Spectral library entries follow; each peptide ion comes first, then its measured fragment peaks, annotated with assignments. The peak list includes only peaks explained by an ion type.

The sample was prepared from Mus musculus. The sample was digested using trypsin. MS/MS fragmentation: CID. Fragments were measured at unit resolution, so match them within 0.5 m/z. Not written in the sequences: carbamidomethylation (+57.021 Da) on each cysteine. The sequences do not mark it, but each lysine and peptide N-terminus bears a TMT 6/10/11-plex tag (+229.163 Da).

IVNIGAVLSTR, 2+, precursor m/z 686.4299
315.2(24) = a1
343.2(39) = b1
442.1(27) = b2
556.1(30) = b3
575.1(7) = y5
641.2(9) = a4
646.0(7) = y6
651.3(16) = b4-18
677.5(75) = prec-18^2+
703.1(42) = y7
704.2(6) = y7 isotope
726.4(16) = b5
797.4(45) = b6
816.2(18) = y8
896.3(36) = b7
897.3(6) = b7 isotope
930.2(54) = y9
931.3(9) = y9 isotope
1009.4(26) = b8
1029.5(100) = y10
1096.4(6) = b9
1179.4(10) = b10-18
Estimated confidence: secure

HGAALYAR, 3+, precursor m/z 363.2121
175.1(4) = y1
246.1(4) = y2
248.3(18) = b3^2+
261.7(5) = y4^2+
283.8(18) = b4^2+
340.3(13) = b5^2+
357.5(20) = prec-18^3+
409.2(25) = y3
410.2(6) = y3 isotope
424.2(3) = b2
457.3(100) = b7^2+
467.1(8) = a3
495.1(5) = b3
496.0(2) = b3 isotope
522.4(17) = y4
566.1(8) = b4
593.2(6) = y5
594.2(3) = y5 isotope
Estimated confidence: secure

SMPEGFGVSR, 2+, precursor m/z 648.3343
245.0(6) = y2-17
317.2(20) = b1
376.2(16) = y7^2+
418.1(5) = y4
420.2(10) = a2
430.1(9) = b2-18
448.3(42) = b2
490.2(17) = y9^2+
545.2(5) = b3
622.2(79) = y6
623.3(8) = y6 isotope
639.4(100) = prec-18^2+
674.1(45) = b4
674.9(7) = b4 isotope
731.2(5) = b5
830.2(4) = y8-18
848.2(58) = y8
849.2(9) = y8 isotope
878.2(15) = b6
935.2(11) = b7
979.4(17) = y9
1034.3(20) = b8
Estimated confidence: secure

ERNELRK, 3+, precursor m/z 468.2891
323.2(71) = y3^2+
359.1(4) = b1
360.0(1) = b1 isotope
376.2(19) = y1
377.1(2) = y1 isotope
444.9(3) = y5^2+
462.5(100) = prec-18^3+
514.3(29) = b6^2+ or y2-18
523.1(20) = y6^2+
629.2(4) = b3
758.2(22) = b4
759.2(4) = b4 isotope
Estimated confidence: probable

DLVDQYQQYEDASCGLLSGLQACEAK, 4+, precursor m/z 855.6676
376.2(63) = y1
447.3(36) = y2
539.2(36) = b3-18
576.2(36) = y3
736.2(24) = y4
737.1(14) = y4 isotope
756.4(41) = b10^2+
888.4(100) = y15-18^2+
892.9(16) = b13^2+
963.5(23) = b6
1058.4(42) = b16^2+
1158.0(32) = b18^2+
Estimated confidence: secure